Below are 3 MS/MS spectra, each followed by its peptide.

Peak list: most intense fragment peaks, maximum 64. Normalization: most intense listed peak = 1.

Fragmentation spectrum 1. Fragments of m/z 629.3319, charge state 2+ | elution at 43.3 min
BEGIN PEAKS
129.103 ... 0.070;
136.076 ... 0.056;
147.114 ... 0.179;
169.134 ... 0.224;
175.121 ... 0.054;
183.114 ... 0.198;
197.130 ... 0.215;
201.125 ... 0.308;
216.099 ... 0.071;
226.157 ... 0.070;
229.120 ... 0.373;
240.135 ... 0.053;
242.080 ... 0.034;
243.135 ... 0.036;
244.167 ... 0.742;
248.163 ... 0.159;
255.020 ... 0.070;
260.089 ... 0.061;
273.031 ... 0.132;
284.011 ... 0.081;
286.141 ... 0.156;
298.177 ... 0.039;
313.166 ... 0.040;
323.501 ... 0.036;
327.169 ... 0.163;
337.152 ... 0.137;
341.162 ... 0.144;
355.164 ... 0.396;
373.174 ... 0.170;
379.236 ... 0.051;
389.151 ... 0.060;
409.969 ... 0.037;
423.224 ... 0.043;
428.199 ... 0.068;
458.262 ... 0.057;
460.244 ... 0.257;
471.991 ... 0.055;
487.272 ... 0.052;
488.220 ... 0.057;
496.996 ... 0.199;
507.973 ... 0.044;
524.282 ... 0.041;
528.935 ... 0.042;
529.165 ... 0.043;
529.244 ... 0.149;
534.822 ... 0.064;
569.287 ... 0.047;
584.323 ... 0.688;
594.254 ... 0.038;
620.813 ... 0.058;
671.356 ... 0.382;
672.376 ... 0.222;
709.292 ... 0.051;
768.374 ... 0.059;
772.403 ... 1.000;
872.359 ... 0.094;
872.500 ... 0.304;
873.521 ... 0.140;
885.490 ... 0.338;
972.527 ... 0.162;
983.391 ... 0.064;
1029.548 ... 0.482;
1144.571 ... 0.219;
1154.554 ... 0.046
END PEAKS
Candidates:
1) LN(deam)GSITSPGWPK (confidence 0.99)
PTMs: deamidation on N2 | Intensity explained: 60% | From protein: Bone morphogenetic protein 1 (BMP1, P13497) | Location: 598-609
Annotated peaks: y1 (147.114), y2 (244.167), y4 (487.272), y5 (584.323), y6 (671.356), y7 (772.403), y8 (885.490), y9 (972.527), y10 (1029.548), y11 (1144.571), b2 (229.120), b3 (286.141), b4 (373.174), y1-H2O (129.103), y2-H2O (226.157), b4-H2O (355.164), a2 (201.125), parent-NH3++ (620.813), N(deam)GS-H2O internal (242.080), N(deam)GS internal (260.089), PGW internal (341.162)

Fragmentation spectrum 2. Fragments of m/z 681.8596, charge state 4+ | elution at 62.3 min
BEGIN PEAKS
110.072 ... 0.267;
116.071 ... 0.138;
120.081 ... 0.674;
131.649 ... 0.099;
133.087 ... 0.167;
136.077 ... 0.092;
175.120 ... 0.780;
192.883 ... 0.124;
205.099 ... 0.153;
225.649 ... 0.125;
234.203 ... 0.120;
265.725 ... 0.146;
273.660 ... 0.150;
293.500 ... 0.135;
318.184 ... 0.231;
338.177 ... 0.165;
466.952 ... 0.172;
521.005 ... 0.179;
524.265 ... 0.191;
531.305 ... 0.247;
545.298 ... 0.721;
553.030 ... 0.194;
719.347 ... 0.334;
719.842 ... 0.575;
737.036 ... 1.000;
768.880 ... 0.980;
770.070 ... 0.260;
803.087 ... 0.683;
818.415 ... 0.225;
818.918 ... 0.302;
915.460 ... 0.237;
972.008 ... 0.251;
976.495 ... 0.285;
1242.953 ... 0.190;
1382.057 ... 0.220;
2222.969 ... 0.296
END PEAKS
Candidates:
1) FGIVVHELGHVVGFWHEHTRPDR (confidence 0.90)
PTMs: none | Intensity explained: 71% | From protein: Bone morphogenetic protein 1 (BMP1, P13497) | Location: 208-230
Annotated peaks: y1 (175.120), y8++ (524.265), y11++ (719.347), y12++ (768.880), y13++ (818.415), y15++ (915.460), y16++ (972.008), y18+++ (737.036), y19+++ (770.070), y20+++ (803.087), b2 (205.099), b3 (318.184), b10++ (545.298), imm. H (110.072), imm. F (120.081), y11++ M+1 (719.842), y13++ M+1 (818.918)

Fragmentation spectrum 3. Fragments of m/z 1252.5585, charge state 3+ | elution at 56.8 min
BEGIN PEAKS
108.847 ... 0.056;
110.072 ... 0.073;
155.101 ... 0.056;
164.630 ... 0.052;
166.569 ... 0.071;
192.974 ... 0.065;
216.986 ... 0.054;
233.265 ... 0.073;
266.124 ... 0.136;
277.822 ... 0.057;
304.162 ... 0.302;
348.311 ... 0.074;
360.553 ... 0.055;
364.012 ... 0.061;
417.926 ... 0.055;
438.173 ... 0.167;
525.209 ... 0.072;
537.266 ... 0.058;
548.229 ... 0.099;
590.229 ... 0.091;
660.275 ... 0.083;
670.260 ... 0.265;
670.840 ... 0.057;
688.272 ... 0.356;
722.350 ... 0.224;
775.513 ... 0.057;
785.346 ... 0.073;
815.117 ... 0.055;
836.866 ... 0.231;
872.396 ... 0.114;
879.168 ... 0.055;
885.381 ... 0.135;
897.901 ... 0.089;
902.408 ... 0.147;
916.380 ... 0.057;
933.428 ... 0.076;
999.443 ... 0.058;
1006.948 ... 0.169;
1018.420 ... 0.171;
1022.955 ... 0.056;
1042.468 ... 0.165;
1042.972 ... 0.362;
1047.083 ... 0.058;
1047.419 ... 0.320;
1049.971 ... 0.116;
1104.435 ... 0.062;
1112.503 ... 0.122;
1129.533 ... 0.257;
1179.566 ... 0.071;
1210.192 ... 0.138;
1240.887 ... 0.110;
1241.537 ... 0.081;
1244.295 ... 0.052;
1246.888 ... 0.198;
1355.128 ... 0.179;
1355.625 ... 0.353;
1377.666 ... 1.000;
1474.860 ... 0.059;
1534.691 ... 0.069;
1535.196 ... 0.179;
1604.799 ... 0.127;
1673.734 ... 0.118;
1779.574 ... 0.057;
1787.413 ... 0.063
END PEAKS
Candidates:
1) GAHGDSYPFDGPGNTLAHAFAPGTGLGGDAHFDEDER (confidence 0.90)
PTMs: none | Intensity explained: 52% | From protein: Matrilysin (MMP7, P09237) | Location: 161-197
Annotated peaks: y2 (304.162), y4 (548.229), y8 (1018.420), y16++ (836.866), y17++ (872.396), y20++ (1049.971), y27++ (1355.128), y30++ (1534.691), b3 (266.124), b5 (438.173), b6 (525.209), b7 (688.272), b10 (1047.419), b11 (1104.435), b18++ (897.901), b19++ (933.428), b20++ (1006.948), b21++ (1042.468), b7-H2O (670.260), b16-NH3++ (785.346), a7 (660.275), parent-NH3+++ (1246.888), imm. H (110.072), b21++ M+1 (1042.972), y27++ M+1 (1355.625), y30++ M+1 (1535.196)

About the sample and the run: The sample was taken from Homo sapiens. Proteins were cut into peptides with trypsin. Precursors were fragmented using HCD.